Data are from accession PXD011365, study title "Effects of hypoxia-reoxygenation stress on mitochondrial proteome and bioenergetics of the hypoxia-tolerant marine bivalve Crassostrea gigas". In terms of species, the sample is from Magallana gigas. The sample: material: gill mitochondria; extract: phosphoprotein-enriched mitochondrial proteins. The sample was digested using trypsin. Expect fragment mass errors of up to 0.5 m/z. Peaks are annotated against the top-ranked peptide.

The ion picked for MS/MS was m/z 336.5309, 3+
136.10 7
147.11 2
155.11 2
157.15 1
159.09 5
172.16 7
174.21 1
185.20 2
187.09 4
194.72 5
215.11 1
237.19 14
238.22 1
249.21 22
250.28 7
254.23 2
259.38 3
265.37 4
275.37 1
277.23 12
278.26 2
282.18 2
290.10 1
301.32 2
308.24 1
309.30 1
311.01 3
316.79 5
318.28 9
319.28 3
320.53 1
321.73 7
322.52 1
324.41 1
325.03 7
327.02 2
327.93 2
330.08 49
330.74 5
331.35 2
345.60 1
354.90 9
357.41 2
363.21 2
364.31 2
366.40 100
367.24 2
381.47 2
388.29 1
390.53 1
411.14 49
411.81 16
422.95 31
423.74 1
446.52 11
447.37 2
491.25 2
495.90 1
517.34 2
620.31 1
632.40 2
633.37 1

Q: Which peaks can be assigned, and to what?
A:
194.72: y3(2+)
237.19: b4-18(2+)
249.21: a2
277.23: b2
316.79: y5(2+)
366.40: y6(2+)
422.95: y7(2+)
632.40: y5
633.37: y5+i

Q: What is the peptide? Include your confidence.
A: YLVDEIKK 99%

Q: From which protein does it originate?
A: Uncharacterized protein (A0A8W8LZ51), residues 229 to 236; the same sequence is also encoded elsewhere (other genes: 3).